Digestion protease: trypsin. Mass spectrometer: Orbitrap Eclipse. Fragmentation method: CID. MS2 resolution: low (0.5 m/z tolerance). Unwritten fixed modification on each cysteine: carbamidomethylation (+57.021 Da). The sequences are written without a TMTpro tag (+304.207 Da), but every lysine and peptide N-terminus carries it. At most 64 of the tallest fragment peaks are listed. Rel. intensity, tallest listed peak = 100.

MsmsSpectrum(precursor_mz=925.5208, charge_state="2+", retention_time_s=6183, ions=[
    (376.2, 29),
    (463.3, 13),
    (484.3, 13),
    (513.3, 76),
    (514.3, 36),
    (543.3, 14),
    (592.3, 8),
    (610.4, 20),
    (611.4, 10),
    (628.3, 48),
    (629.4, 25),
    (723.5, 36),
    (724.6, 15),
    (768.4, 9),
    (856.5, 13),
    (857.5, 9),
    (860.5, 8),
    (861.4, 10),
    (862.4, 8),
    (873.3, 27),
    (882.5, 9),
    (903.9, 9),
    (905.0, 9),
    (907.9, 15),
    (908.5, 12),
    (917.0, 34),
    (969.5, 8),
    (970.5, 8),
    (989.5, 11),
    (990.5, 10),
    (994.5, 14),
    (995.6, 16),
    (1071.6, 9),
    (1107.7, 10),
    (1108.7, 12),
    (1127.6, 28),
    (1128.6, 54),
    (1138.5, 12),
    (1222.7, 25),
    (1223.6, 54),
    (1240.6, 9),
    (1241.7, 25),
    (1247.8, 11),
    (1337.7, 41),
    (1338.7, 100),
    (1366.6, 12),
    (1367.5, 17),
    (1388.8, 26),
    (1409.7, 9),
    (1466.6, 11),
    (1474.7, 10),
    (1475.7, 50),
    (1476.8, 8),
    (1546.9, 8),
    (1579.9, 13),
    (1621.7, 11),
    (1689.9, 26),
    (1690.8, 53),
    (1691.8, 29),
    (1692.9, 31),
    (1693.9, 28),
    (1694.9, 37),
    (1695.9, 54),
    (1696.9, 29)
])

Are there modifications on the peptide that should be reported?
No, none to report.

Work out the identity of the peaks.
376.2 b1
463.3 b2
513.3 y5
592.3 b3-18
610.4 b3
611.4 b3 isotope
628.3 y6
629.4 y6 isotope
723.5 b4
724.6 b4 isotope
856.5 y8
857.5 y8 isotope
969.5 y9
994.5 b7
1107.7 b8
1127.6 y11
1222.7 b9
1223.6 y12-17
1240.6 y12
1337.7 b10
1474.7 y14

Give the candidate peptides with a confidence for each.
  ASFIGTILDDAGLPR, 99%